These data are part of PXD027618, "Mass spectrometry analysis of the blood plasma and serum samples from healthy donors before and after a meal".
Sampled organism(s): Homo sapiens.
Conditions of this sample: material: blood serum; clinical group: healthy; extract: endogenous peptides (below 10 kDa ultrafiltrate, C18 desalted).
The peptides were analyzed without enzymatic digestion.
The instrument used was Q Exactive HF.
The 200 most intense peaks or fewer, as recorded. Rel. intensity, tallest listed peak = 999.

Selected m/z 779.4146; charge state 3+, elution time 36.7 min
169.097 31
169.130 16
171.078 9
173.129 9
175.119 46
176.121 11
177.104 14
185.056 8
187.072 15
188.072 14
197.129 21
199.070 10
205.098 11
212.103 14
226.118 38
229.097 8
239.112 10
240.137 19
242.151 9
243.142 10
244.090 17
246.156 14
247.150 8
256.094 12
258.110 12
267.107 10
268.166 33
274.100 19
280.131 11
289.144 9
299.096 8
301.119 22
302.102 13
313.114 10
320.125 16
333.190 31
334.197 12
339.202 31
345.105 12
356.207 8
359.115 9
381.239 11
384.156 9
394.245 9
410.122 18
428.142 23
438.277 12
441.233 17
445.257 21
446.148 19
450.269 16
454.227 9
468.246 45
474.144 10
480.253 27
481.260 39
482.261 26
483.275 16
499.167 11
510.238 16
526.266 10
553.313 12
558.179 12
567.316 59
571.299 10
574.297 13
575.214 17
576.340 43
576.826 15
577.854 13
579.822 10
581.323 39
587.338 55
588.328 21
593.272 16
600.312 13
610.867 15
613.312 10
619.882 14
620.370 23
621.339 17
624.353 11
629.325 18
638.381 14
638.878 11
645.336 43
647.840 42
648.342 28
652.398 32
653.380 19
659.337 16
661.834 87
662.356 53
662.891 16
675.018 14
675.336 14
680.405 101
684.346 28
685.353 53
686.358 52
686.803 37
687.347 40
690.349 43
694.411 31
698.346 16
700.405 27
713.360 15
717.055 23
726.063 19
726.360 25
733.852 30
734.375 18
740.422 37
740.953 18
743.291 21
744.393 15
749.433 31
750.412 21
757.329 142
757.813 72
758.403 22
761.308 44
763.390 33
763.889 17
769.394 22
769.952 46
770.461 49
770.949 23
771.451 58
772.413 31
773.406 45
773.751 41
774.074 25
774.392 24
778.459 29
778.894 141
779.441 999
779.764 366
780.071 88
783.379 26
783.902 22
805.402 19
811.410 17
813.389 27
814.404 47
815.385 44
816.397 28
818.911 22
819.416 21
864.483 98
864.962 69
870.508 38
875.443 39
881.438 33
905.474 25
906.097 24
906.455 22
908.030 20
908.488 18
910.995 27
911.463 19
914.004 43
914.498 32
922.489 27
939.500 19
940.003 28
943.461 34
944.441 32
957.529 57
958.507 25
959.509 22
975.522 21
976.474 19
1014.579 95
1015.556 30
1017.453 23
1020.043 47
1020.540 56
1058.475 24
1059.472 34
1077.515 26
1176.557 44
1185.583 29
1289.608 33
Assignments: {"175.119": "y1", "587.338": "y5", "700.405": "y6", "771.451": "y7", "870.508": "y8", "1014.579": "y10", "1185.583": "b10", "661.834": "b11 2+", "690.349": "b12 2+", "733.852": "b13 2+", "783.379": "b14 2+", "818.911": "b15 2+", "875.443": "b16 2+", "567.316": "y11-H2O 2+", "774.392": "b14-H2O 2+", "212.103": "a2", "773.406": "parent-H2O 3+", "773.751": "parent-NH3 3+", "176.121": "y1 isotope", "819.416": "b15 2+ isotope"}
Putative IDs: {"(-17.03)-QQYNRVGKVEHGSVALPAIMR": 0.90}
Molecular formula: C102H166N32O29S
Precursor error: +0.0 ppm
Intensity explained: 13%
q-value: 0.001
Organism: Homo sapiens